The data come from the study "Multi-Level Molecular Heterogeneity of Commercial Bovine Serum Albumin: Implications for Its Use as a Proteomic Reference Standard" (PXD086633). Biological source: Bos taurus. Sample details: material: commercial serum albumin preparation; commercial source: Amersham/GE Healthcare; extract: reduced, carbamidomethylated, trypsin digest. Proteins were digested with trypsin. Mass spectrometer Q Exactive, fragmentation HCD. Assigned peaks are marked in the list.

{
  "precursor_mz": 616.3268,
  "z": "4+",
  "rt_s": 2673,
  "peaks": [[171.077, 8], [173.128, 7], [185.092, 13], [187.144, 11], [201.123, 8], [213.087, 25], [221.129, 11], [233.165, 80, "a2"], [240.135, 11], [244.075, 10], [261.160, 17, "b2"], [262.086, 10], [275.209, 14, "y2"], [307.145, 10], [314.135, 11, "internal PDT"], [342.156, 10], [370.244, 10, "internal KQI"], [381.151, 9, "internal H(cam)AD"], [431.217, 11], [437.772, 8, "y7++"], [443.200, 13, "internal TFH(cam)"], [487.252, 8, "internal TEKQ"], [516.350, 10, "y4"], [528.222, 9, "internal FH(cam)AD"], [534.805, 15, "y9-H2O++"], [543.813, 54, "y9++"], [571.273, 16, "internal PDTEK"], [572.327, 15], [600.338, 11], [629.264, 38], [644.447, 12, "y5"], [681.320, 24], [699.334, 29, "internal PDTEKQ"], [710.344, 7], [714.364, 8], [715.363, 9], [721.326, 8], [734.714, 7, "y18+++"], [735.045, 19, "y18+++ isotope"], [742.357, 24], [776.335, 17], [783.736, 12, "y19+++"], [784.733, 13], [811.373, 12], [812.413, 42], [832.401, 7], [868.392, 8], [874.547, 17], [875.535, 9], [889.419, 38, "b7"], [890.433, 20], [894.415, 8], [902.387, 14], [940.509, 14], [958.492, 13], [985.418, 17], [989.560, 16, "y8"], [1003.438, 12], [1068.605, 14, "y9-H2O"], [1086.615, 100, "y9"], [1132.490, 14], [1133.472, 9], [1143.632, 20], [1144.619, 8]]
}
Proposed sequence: LFTFH(cam)ADIC(cam)TLPDTEKQIKK (prob. 0.30) or LFTFHAD(cam)IC(cam)TLPDTEKQIKK (prob. 0.05) or something unlisted (prob. 0.65)
The site of the modification is ambiguous.